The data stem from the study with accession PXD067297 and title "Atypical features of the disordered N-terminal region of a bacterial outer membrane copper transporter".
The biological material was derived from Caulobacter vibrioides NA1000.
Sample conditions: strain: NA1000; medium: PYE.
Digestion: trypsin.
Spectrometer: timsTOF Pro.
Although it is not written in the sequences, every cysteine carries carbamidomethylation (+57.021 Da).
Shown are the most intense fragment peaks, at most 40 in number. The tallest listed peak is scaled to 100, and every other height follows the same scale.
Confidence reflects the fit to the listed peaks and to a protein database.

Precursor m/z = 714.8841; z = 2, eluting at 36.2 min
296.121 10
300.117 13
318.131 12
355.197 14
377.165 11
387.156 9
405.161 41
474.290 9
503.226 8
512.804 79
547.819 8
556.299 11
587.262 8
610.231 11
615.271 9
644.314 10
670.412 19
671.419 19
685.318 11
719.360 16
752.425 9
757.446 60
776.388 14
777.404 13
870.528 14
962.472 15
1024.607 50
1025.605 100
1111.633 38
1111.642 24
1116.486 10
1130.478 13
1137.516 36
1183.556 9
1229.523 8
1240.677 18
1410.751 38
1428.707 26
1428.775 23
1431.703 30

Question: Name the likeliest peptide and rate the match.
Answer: STESPGLSPVLDVK (prob. 0.99)

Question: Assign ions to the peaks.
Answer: 300.117 b3-H2O; 318.131 b3; 355.197 int(SPGL); 377.165 a4; 405.161 b4; 474.290 y4; 512.804 y10++; 670.412 y6; 757.446 y7; 870.528 y8; 1024.607 y10; 1111.633 y11; 1240.677 y12